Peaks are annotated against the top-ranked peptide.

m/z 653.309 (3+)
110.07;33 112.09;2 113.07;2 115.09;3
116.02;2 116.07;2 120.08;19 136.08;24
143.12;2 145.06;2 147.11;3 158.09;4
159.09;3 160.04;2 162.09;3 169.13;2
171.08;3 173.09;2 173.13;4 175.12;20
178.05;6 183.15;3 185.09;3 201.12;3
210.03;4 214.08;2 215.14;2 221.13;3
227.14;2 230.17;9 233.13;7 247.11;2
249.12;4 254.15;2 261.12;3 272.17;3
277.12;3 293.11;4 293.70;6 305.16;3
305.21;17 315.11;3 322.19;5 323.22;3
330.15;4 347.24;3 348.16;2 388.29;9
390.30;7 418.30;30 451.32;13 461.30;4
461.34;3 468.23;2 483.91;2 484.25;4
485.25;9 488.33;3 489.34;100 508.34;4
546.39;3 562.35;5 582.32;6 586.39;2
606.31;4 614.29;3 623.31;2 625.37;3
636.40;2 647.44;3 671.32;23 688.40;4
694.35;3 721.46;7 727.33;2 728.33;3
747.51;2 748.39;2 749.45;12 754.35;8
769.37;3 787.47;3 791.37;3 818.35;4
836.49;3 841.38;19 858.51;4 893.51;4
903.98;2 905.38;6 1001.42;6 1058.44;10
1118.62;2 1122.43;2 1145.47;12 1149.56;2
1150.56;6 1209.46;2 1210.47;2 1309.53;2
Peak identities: b_2 489.34, b_1 418.30, immonium Y 136.08, y_5 671.32, y_1 175.12, immonium F 120.08, y_7-CH4SO 841.38, whole tag 305.21, y_10-CH4SO 1145.47, b_4 749.45, y_9-CH4SO 1058.44, y_3 485.25, y_6-CH4SO 754.35, int(PY-CO) 233.13, a_1 390.30, a_4 721.46, y_7 905.38, y_8-CH4SO 1001.42, y_2 322.19, y_6 818.35, b_6 893.51, int(PYS-H2O) 330.15, int(EY) 293.11, y_1-NH3 158.09, b_5 836.49, y_4 614.29, a_2 461.34, y_2-NH3 305.16, int(PY) 261.12, b_3 586.39, y_10 13C 1210.47, int(PYS) 348.16, int(SG) 145.06, y_3-NH3 468.23, y_10 1209.46, y_9 1122.43, immonium R-NH3 112.09
Match: (+304.21)-LAPYSGC(+57.02)SM(+15.99)GEYFR - 99%
Mods: a TMTpro tag on the N-terminus, carbamidomethylation on C7 and oxidation on M9; Formula: C80[13C]7H129N19[15N]2O26S2; Theoretical neutral mass: 1956.9035 Da; Protein match: ATP synthase F(1) complex subunit alpha, mitochondrial (Atp5f1a, Q03265); Position in protein: 288-301; Precursor neutral mass: 1956.905 Da; Cleavage: one end was not made by the enzyme; Order not fixed by the main ion series: none

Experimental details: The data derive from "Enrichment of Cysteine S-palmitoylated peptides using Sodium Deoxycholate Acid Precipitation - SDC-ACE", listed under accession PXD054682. Species in the dataset: Acyrthosiphon pisum and Mus musculus. The sample: material: tissue membrane protein fraction (pooled TMT mix of six tissues); tmt channels: kidney, heart, brain, liver, brown adipose tissue, white adipose tissue (2 replicates each), tissue mixture; extract: SDC-ACE enriched de-palmitoylated peptides; method: TMTpro labelling, high pH RP fractionation, Orbitrap Exploris 480, HCD; fraction: high pH fraction 05. Digestion: trypsin. Fragmentation: HCD.